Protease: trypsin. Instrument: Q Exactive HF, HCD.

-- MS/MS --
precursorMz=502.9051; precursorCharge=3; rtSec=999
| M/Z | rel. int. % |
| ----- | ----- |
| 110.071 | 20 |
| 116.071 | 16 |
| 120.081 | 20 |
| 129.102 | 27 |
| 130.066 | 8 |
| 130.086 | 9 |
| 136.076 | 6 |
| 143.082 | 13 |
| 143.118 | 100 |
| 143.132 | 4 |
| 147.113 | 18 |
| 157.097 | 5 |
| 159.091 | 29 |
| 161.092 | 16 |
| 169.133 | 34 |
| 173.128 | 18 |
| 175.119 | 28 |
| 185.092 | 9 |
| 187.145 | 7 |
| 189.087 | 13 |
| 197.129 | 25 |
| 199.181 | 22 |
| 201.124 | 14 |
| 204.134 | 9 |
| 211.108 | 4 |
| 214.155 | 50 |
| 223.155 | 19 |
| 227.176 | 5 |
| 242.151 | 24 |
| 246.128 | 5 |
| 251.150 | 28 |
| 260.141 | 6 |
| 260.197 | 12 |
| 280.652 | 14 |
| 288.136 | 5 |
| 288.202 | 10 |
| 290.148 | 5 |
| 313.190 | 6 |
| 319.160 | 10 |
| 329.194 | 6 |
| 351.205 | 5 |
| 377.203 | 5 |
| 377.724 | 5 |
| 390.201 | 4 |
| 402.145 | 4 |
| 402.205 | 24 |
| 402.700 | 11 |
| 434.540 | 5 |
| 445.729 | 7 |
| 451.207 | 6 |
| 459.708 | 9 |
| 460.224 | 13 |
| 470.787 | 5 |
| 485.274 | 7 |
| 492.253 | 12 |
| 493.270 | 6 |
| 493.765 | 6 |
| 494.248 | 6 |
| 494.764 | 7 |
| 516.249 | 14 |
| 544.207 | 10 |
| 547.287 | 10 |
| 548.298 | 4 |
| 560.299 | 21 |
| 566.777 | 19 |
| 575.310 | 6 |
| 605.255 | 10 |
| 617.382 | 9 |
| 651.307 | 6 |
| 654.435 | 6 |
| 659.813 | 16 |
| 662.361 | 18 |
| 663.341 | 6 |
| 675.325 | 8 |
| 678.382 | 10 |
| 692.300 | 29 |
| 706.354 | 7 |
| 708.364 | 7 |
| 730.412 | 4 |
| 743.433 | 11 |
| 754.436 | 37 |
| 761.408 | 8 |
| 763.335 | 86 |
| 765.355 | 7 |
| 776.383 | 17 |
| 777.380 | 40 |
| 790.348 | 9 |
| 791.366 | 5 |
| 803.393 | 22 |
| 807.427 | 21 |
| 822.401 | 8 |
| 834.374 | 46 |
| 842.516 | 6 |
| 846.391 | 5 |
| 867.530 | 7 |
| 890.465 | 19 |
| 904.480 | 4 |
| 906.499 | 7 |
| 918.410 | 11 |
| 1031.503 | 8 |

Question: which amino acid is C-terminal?
Arginine, written R.

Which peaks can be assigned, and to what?
| m/z | ion |
|---|---|
| 159.091 | immonium W |
| 175.119 | y1 |
| 560.299 | y4 |
| 566.777 | y9++ |
| 161.092 | a2 |
| 659.813 | y10++ |
| 516.249 | y8++ |
| 280.652 | y4++ |
| 189.087 | b2 |
| 918.410 | y7 |
| 790.348 | y6 |
| 459.708 | y7++ |
| 1031.503 | y8 |
| 675.325 | y5 |
| 651.307 | y10-NH3++ |

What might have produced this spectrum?
STWTLQDDPC[Carbamidomethyl]KR - firm, 99%

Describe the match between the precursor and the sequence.
From the calculated m/z, 502.9050, an error of +0.1 ppm follows.

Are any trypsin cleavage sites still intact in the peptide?
The missed-cleavage count is 1, with no cut after K11.

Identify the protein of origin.
Chloride channel CLIC-like protein 1 (F2P81_005616, A0A6A4TFT7), residues 276 to 287 (shared; other genes: 1).